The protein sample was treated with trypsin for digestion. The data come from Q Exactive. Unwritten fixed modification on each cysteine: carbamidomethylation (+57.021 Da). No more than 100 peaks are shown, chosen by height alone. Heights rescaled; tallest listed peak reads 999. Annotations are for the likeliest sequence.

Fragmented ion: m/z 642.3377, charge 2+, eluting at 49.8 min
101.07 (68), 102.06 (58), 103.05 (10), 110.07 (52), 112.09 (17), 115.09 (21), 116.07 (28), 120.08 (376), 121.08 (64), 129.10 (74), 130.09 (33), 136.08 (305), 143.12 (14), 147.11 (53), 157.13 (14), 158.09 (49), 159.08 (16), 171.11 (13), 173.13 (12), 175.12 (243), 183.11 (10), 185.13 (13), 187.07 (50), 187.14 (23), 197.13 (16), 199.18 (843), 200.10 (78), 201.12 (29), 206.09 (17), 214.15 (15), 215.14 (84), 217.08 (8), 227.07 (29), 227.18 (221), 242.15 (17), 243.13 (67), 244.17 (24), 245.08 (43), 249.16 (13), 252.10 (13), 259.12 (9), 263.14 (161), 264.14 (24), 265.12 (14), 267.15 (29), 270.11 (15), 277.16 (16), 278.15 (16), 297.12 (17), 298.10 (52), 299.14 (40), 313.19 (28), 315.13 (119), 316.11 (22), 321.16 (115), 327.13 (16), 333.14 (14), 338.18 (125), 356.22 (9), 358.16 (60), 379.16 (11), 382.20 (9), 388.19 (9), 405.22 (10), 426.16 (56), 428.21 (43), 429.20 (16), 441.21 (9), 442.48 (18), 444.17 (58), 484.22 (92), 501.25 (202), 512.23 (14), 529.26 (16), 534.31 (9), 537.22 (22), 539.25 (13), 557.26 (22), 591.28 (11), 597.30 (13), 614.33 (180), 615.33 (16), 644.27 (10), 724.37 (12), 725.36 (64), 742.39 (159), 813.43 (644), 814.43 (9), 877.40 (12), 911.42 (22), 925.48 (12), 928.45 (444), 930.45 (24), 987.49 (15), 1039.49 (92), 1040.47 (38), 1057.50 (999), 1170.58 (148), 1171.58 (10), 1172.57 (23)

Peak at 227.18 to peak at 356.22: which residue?
A difference of 129.04 is observed; it matches glutamate (E), residue mass 129.04.

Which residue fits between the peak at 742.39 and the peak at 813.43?
Difference 71.04, in line with alanine (A) (residue mass 71.04).

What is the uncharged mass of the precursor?
The neutral mass is 1282.661 Da, from (m/z − 1.00728) × 2.

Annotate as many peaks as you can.
mz,ion
175.12,y1
338.18,y2
501.25,y3
614.33,y4
742.39,y5
813.43,y6
928.45,y7
1057.50,y8
1170.58,y9
227.18,b2
356.22,b3
158.09,y1-NH3
321.16,y2-NH3
484.22,y3-NH3
597.30,y4-NH3
725.36,y5-NH3
1039.49,y8-H2O
1040.47,y8-NH3
199.18,a2
159.08,internal DA-CO
187.07,internal DA
200.10,internal AQ
214.15,internal QL-CO
215.14,internal LE-CO
217.08,internal ED-CO
227.07,internal ED-H2O
242.15,internal QL
243.13,internal LE
245.08,internal ED
249.16,internal LY-CO
277.16,internal LY
298.10,internal EDA-H2O
299.14,internal YY-CO
313.19,internal AQL
315.13,internal DAQ
316.11,internal EDA
327.13,internal YY
358.16,internal LED
405.22,internal QLY
428.21,internal DAQL
429.20,internal LEDA
444.17,internal EDAQ
101.07,imm Q
102.06,imm E
112.09,imm R-NH3
136.08,imm Y
615.33,y4 isotope
814.43,y6 isotope
1171.58,y9 isotope

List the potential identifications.
LLEDAQLYYR (prob. 0.99)

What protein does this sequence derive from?
Uncharacterized protein (FUT82_08955, A0A0B7GSU9, Treponema phagedenis), residues 90 to 99.

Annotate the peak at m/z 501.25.
The ion y3 accounts for m/z 501.25: the last 3 residues (YYR), charge 1+.